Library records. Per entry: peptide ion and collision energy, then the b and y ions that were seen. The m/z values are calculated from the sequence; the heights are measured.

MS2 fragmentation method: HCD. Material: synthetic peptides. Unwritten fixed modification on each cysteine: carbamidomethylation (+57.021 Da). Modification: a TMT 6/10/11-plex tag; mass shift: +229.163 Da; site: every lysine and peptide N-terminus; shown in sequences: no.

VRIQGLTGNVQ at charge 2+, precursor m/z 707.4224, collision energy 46
mz[147.076]=55 [y1] mz[246.145]=6 [y2] mz[329.239]=51 [b1] mz[392.256]=51 [b5²⁺]
mz[448.798]=28 [b6²⁺] mz[485.340]=92 [b2] mz[499.321]=49 [b7²⁺] mz[527.832]=64 [b8²⁺]
mz[584.854]=83 [b9²⁺] mz[598.424]=38 [b3] mz[726.482]=19 [b4] mz[783.504]=55 [b5]
mz[896.588]=30 [b6] mz[997.636]=11 [b7] mz[1054.657]=49 [b8] mz[1168.700]=100 [b9]

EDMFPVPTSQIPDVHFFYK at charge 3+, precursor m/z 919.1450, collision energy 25
mz[359.213]=2 [b1] mz[376.276]=16 [y1] mz[474.240]=9 [b2] mz[485.771]=22 [y5²⁺]
mz[535.305]=20 [y6²⁺] mz[539.339]=9 [y2] mz[605.280]=5 [b3] mz[641.345]=81 [y8²⁺]
mz[686.407]=20 [y3] mz[697.887]=15 [y9²⁺] mz[752.349]=23 [b4] mz[805.432]=6 [y11²⁺]
mz[833.476]=26 [y4] mz[904.483]=32 [y13²⁺] mz[948.470]=100 [b6] mz[961.980]=15 [b15²⁺]
mz[970.535]=19 [y5] mz[1002.543]=9 [y15²⁺] mz[1035.514]=15 [b16²⁺] mz[1109.048]=6 [b17²⁺]
mz[1141.598]=6 [y17²⁺] mz[1146.570]=5 [b8] mz[1281.683]=74 [y8] mz[1361.661]=15 [b10]
mz[1474.745]=25 [b11] mz[1686.825]=3 [b13]

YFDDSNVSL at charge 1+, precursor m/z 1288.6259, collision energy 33
mz[393.234]=46 [b1] mz[540.302]=26 [b2] mz[655.329]=70 [b3] mz[770.356]=100 [b4]
mz[857.388]=24 [b5] mz[971.431]=89 [b6] mz[1070.499]=37 [b7] mz[1157.531]=18 [b8]

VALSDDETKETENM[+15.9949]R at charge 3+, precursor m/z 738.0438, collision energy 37
mz[175.119]=58 [y1] mz[329.239]=100 [b1] mz[400.276]=77 [b2] mz[436.197]=12 [y3]
mz[513.360]=50 [b3] mz[600.392]=19 [b4] mz[627.321]=8 [y8²⁺] mz[666.288]=8 [y5]
mz[691.843]=19 [y9²⁺] mz[709.401]=38 [b9²⁺] mz[715.419]=81 [b5] mz[749.356]=15 [y10²⁺]
mz[773.922]=54 [b10²⁺] mz[824.446]=19 [b11²⁺] mz[830.446]=92 [b6] mz[850.386]=4 [y12²⁺]
mz[888.967]=54 [b12²⁺] mz[906.928]=4 [y13²⁺] mz[942.446]=12 [y14²⁺] mz[945.988]=35 [b13²⁺]
mz[959.488]=27 [b7] mz[1019.506]=15 [b14²⁺] mz[1060.536]=8 [b8]

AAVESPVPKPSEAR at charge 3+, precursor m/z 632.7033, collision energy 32
mz[175.119]=26 [y1] mz[246.156]=85 [y2] mz[301.207]=17 [b1] mz[372.244]=20 [b2]
mz[471.313]=24 [b3] mz[507.301]=100 [y7²⁺] mz[559.283]=30 [y5] mz[600.355]=52 [b4]
mz[605.361]=24 [y9²⁺] mz[648.877]=63 [y10²⁺] mz[669.413]=67 [b9²⁺] mz[687.387]=78 [b5]
mz[713.399]=13 [y11²⁺] mz[761.456]=6 [b11²⁺] mz[762.933]=15 [y12²⁺] mz[784.440]=4 [b6]
mz[798.451]=24 [y13²⁺] mz[825.977]=93 [b12²⁺] mz[861.496]=26 [b13²⁺] mz[883.509]=37 [b7]
mz[916.541]=4 [y6] mz[1013.594]=81 [y7] mz[1112.662]=4 [y8] mz[1209.715]=9 [y9]
mz[1296.747]=6 [y10] mz[1425.790]=4 [y11]

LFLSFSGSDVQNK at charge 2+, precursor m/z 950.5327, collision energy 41
mz[343.254]=84 [b1] mz[376.276]=26 [y1] mz[490.319]=100 [y2] mz[603.407]=33 [b3]
mz[618.377]=18 [y3] mz[690.439]=28 [b4] mz[717.446]=18 [y4] mz[832.473]=4 [y5]
mz[837.507]=7 [b5] mz[919.505]=3 [y6] mz[924.539]=6 [b6] mz[976.526]=6 [y7]
mz[981.561]=3 [b7] mz[1063.558]=7 [y8] mz[1068.593]=2 [b8] mz[1183.620]=15 [b9]
mz[1210.627]=3 [y9] mz[1282.688]=2 [b10] mz[1297.659]=4 [y10] mz[1410.747]=3 [y11]
mz[1557.811]=1 [y12]

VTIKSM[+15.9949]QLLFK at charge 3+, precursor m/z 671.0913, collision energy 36
mz[329.239]=64 [b1] mz[376.276]=72 [y1] mz[430.286]=29 [b2] mz[450.818]=33 [b4²⁺]
mz[494.334]=29 [b5²⁺] mz[523.344]=100 [y2] mz[543.370]=19 [b3] mz[567.852]=24 [b6²⁺]
mz[631.881]=36 [b7²⁺] mz[636.428]=93 [y3] mz[688.423]=47 [b8²⁺] mz[744.965]=21 [b9²⁺]
mz[749.512]=40 [y4] mz[818.499]=19 [b10²⁺] mz[842.018]=28 [y10²⁺] mz[877.571]=29 [y5]

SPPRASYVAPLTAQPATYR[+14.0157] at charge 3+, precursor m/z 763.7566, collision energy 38
mz[189.135]=78 [y1] mz[311.171]=12 [y5²⁺] mz[317.202]=32 [b1] mz[334.208]=14 [b4²⁺]
mz[352.198]=6 [y2] mz[369.727]=6 [b5²⁺] mz[413.243]=14 [b6²⁺] mz[453.246]=9 [y3]
mz[494.774]=31 [b7²⁺] mz[524.283]=11 [y4] mz[544.309]=44 [b8²⁺] mz[579.827]=92 [b9²⁺]
mz[621.336]=100 [y5] mz[628.353]=44 [b10²⁺] mz[684.896]=56 [b11²⁺] mz[735.419]=48 [b12²⁺]
mz[749.394]=49 [y6] mz[770.938]=39 [b13²⁺] mz[820.431]=44 [y7] mz[825.478]=17 [b6]
mz[834.967]=45 [b14²⁺] mz[883.494]=22 [b15²⁺] mz[921.479]=45 [y8] mz[987.034]=22 [y18²⁺]
mz[988.541]=10 [b7] mz[1034.563]=36 [y9] mz[1087.610]=15 [b8] mz[1131.616]=62 [y10]
mz[1158.647]=32 [b9] mz[1202.653]=19 [y11] mz[1301.721]=10 [y12]

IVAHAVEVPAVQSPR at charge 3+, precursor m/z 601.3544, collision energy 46
mz[175.119]=4 [y1] mz[272.172]=6 [y2] mz[325.713]=60 [b4²⁺] mz[343.254]=13 [b1]
mz[359.204]=3 [y3] mz[361.232]=17 [b5²⁺] mz[410.766]=2 [b6²⁺] mz[442.323]=28 [b2]
mz[475.287]=2 [b7²⁺] mz[487.262]=3 [y4] mz[513.360]=100 [b3] mz[586.331]=5 [y5]
mz[650.419]=8 [b4] mz[657.368]=7 [y6] mz[721.456]=4 [b5] mz[754.421]=21 [y7]
mz[820.524]=1 [b6] mz[853.489]=3 [y8] mz[982.532]=3 [y9] mz[1081.600]=1 [y10]

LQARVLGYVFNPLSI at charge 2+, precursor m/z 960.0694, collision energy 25
mz[219.134]=3 [y2] mz[343.254]=7 [b1] mz[429.271]=36 [y4] mz[543.314]=9 [y5]
mz[565.848]=4 [b8²⁺] mz[615.382]=4 [b9²⁺] mz[688.916]=5 [b10²⁺] mz[689.398]=4 [y12²⁺]
mz[690.382]=5 [y6] mz[745.938]=51 [b11²⁺] mz[789.451]=4 [y7] mz[794.464]=18 [b12²⁺]
mz[851.006]=100 [b13²⁺] mz[894.522]=68 [b14²⁺] mz[910.604]=8 [b6] mz[1009.535]=4 [y9]
mz[1130.688]=6 [b8] mz[1229.757]=9 [b9] mz[1376.825]=6 [b10] mz[1490.868]=11 [b11]

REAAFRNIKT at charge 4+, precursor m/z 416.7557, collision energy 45
mz[120.066]=46 [y1] mz[193.639]=86 [b1²⁺] mz[258.161]=37 [b2²⁺] mz[293.679]=35 [b3²⁺]
mz[320.857]=47 [b6³⁺] mz[329.198]=68 [b4²⁺] mz[358.872]=19 [b7³⁺] mz[402.732]=54 [b5²⁺]
mz[477.323]=100 [y2] mz[480.782]=21 [b6²⁺] mz[504.314]=21 [y6²⁺] mz[537.804]=30 [b7²⁺]
mz[586.351]=26 [b3] mz[594.346]=61 [b8²⁺] mz[657.388]=35 [b4] mz[804.457]=37 [b5]

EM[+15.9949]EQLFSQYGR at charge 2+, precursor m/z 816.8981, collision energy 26
mz[175.119]=50 [y1] mz[359.213]=100 [b1] mz[757.363]=50 [y6] mz[876.433]=50 [b5]
mz[998.505]=50 [y8] mz[1023.502]=50 [b6] mz[1127.548]=50 [y9]